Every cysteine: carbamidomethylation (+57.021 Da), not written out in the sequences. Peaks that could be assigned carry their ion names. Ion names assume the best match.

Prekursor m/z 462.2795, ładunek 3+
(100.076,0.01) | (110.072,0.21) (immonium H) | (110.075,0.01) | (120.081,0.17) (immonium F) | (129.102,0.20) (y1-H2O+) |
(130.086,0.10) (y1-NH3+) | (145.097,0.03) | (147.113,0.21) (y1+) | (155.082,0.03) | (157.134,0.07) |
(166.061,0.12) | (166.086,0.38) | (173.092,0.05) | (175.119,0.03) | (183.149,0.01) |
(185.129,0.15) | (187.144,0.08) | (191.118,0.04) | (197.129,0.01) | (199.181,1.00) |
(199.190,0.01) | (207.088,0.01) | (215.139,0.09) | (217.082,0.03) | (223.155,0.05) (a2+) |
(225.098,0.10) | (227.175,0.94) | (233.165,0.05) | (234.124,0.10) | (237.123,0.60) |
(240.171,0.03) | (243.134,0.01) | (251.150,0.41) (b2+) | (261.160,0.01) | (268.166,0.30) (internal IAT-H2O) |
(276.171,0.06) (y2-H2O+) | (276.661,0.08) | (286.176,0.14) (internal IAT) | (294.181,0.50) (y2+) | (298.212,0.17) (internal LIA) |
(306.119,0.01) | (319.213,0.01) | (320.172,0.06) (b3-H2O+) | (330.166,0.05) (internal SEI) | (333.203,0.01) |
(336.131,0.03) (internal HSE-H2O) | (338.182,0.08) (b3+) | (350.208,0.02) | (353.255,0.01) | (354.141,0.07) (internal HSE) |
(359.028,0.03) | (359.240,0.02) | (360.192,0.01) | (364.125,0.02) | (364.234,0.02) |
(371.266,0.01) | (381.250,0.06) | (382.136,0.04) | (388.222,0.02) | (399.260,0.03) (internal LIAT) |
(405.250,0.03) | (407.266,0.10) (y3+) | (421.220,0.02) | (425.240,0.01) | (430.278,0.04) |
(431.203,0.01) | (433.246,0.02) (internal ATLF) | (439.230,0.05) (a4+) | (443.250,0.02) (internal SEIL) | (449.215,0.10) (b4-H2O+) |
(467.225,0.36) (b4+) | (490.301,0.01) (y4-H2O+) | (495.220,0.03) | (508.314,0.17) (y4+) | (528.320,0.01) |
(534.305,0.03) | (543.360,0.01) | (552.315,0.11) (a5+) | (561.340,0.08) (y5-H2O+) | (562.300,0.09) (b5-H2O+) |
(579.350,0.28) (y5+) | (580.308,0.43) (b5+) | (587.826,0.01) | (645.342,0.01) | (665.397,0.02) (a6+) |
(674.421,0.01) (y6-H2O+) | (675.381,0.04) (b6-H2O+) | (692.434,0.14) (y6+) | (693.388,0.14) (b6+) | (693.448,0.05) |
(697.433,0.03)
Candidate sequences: {"IHSEILIATLFK": "high"}
Modified residues: none; Formula: C66H109N15O17; Calculated monoisotopic mass: 1383.8126 Da; Error: +2.9 ppm; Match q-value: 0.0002; Measured neutral mass: 1383.817 Da

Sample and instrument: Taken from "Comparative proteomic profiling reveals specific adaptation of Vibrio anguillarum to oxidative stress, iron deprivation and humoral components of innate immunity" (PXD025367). Sample conditions: organism: Vibrio anguillarum. Cleaved with trypsin. MS/MS on Q Exactive, fragmentation by HCD.